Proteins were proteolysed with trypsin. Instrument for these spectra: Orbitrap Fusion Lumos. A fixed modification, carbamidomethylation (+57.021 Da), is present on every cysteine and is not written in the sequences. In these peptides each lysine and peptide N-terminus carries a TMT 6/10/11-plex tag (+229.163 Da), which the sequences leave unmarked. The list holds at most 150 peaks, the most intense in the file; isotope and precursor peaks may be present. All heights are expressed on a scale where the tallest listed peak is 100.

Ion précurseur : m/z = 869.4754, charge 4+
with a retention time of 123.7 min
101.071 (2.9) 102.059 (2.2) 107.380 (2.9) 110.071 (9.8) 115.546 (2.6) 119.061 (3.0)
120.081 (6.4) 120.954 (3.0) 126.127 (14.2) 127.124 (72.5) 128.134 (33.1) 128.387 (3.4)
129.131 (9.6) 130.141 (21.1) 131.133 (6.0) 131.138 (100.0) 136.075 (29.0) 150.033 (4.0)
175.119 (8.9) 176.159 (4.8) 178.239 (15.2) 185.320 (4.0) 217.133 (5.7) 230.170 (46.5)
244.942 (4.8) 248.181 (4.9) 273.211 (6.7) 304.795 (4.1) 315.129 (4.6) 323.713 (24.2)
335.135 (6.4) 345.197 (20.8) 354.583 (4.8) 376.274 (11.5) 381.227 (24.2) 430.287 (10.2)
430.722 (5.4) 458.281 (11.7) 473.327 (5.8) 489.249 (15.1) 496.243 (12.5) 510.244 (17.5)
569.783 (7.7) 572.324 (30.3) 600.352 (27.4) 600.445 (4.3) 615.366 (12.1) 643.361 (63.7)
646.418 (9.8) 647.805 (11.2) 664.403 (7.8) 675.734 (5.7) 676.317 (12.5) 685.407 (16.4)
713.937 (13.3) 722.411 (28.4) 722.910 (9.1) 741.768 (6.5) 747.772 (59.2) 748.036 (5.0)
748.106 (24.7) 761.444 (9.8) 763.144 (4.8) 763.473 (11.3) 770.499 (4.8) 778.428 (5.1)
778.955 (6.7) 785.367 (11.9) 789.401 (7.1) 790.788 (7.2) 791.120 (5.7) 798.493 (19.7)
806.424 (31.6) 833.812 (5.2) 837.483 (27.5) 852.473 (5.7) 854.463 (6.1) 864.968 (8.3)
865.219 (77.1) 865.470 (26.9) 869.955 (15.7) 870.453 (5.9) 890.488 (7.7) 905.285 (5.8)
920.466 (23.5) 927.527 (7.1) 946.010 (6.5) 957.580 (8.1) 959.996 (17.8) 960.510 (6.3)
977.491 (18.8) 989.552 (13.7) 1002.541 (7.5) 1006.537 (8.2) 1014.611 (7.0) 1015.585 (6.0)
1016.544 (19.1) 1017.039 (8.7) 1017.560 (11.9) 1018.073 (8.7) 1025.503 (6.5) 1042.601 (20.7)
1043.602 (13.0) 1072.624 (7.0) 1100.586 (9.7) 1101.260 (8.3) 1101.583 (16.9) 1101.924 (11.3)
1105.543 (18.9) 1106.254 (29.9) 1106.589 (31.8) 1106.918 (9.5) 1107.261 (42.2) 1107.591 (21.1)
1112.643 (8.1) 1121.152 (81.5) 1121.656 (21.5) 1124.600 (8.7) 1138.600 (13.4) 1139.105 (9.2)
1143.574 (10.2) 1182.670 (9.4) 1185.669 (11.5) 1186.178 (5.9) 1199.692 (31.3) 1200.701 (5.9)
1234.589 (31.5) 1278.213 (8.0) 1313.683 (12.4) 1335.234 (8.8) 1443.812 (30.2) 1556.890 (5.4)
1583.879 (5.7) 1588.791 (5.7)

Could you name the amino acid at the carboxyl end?
R (arginine).

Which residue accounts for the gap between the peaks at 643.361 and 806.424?
That is a gap of 163.063, so it matches tyrosine (Y) (residue mass 163.063).

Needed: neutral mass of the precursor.
The value is 3473.872 Da, the product of (m/z − 1.00728) and 4.

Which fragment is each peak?
131.138 = reporter | 1121.152 = y15++ | 865.219 = parent-NH3++++ | 127.124 = reporter | 643.361 = b4 | 747.772 = y15+++ | 230.170 = cleaved tag | 128.134 = reporter | 806.424 = b5 | 1234.589 = b9 | 1199.692 = y8 | 572.324 = b3 | 1443.812 = y10 | 136.075 = immonium Y | 722.411 = y10++ | 600.352 = y8++ | 865.470 = parent-NH3++++ isotope | 748.106 = y15+++ isotope | 323.713 = y3++ | 381.227 = y4++ | 920.466 = b6 | 1121.656 = y15++ isotope | 130.141 = reporter | 345.197 = b1 | 798.493 = internal PTEKL | 1016.544 = b14++ | 1105.543 = b8 | 977.491 = b7 | 959.996 = b13++ | 685.407 = internal PTEK | 126.127 = reporter | 989.552 = y6 | 1138.600 = b16++ | 615.366 = a4 | 458.281 = b2 | 1185.669 = y16++ | 430.287 = a2 | 761.444 = y4 | 646.418 = y3 | 129.131 = reporter | 1182.670 = y8-NH3 | 1139.105 = b16++ isotope | 722.910 = y10++ isotope | 175.119 = y1 | 1335.234 = y19++ | 1017.039 = b14++ isotope | 864.968 = parent-H2O++++ | 1006.537 = y22+++ | 957.580 = y12++ | 1112.643 = y15-NH3++ | 1278.213 = y18++ | 890.488 = y19+++ | 790.788 = y16+++ | 789.401 = b5-NH3 | 1072.624 = y14++ | 778.955 = y11++ | 120.081 = immonium F | 335.135 = internal YNG | 131.133 = reporter | 1200.701 = y8 isotope | 1186.178 = y16++ isotope | 791.120 = y16+++ isotope | 852.473 = y18+++ | 1556.890 = y11 | 778.428 = a5 | 315.129 = internal GQE | 101.071 = immonium Q

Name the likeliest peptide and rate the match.
DINAYNGQEPTEKLPFPIIDDKNR
Probability: 99%
Could also be: none close

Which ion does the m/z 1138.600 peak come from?
That's b16++ at m/z 1138.600, in other words the first 16 residues (DINAYNGQEPTEKLPF), charge 2+.